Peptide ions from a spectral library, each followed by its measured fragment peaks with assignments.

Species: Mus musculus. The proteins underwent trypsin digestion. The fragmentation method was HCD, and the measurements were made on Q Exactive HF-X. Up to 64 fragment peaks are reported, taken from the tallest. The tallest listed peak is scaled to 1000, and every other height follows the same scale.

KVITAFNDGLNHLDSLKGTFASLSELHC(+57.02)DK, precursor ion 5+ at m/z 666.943
[102.056,57] "immonium E"
[110.072,88] "immonium H"
[120.081,313] "immonium F"
[129.103,1000] "y1-H2O"
[145.098,75] "internal-TA-CO"
[147.113,67] "y1"
[173.092,66] "internal-TA"
[183.150,90]
[185.165,137] "internal-VI-CO"
[187.144,91] "internal-IT-CO"
[213.160,64] "internal-VI"
[215.139,88] "internal-IT"
[228.172,103] "b2"
[280.119,62] "y4^2"
[336.661,93] "y5^2"
[341.256,95] "b3"
[422.171,114] "y3"
[444.699,91] "y7^2"
[513.342,120] "b5"
[526.312,147]
[559.230,202] "y4"
[596.341,164]
[598.302,64] "y16^3"
[611.307,72]
[611.560,104]
[649.409,95]
[660.144,69]
[660.340,57]
[663.345,83] "p-H2O^5"
[663.541,244] "p-NH3^5"
[663.749,296]
[663.949,286]
[664.137,165]
[664.334,83]
[672.313,121] "y5"
[705.348,58]
[705.595,89]
[705.845,65]
[720.362,65]
[732.842,113] "y13^2"
[748.372,78]
[748.612,83]
[748.862,58]
[758.040,82] "y20^3"
[771.411,61]
[772.391,61]
[776.888,63]
[777.139,69]
[777.401,74]
[796.897,99] "y14^2"
[801.365,103] "y6"
[804.902,85] "b15-NH3^2"
[814.746,86] "y22^3"
[853.094,80] "y23^3"
[888.388,217] "y7"
[889.430,81]
[891.130,98]
[891.435,170]
[940.127,116] "y25^3"
[946.495,64] "b9"
[963.802,144] "y26^3"
[997.484,119] "y27^3"
[1051.615,59]
[1088.503,68] "y9"
Probability: 99%

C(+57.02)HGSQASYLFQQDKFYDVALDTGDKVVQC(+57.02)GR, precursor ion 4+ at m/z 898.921
[120.081,135] "immonium F"
[129.103,254]
[136.076,135] "immonium Y"
[169.134,119]
[215.776,287]
[217.137,134]
[281.070,193]
[298.098,681] "b2"
[303.915,125]
[355.119,104] "b3"
[423.734,166] "y7^2"
[520.230,109] "y4"
[560.284,441] "y10^2"
[619.299,195] "y5"
[621.274,96]
[718.370,233] "y6"
[742.365,143]
[759.389,119] "y14^2"
[795.412,96]
[851.434,415]
[859.156,114]
[859.422,236]
[863.752,116] "y22^3"
[867.654,191]
[867.917,123]
[888.878,102]
[889.372,146]
[890.163,325]
[890.411,664]
[890.661,481]
[891.384,136]
[893.154,155]
[893.487,360]
[893.809,308]
[894.423,306] "p-H2O^4"
[894.665,795] "p-NH3^4"
[894.914,1000] "p-NH3^4 13C"
[971.966,136] "y17^2"
[972.469,197] "y17^2 13C"
[993.951,462]
[1004.425,113] "b9"
[1008.493,103] "y26^3"
[1018.504,104] "y9"
[1019.503,222]
[1037.459,168]
[1051.499,96]
[1059.459,172]
[1080.191,100] "y28^3"
[1087.977,117] "b18^2"
[1093.523,129] "y19^2"
[1099.194,419] "y29^3"
[1104.019,96]
[1119.546,124] "y10"
[1132.589,162]
[1133.575,98]
[1168.551,182]
[1169.029,97]
[1182.027,93]
[1192.131,123]
[1228.161,96]
[1234.591,102] "y11"
[1238.044,127]
[1275.578,123]
[1361.619,102]
Probability: 99%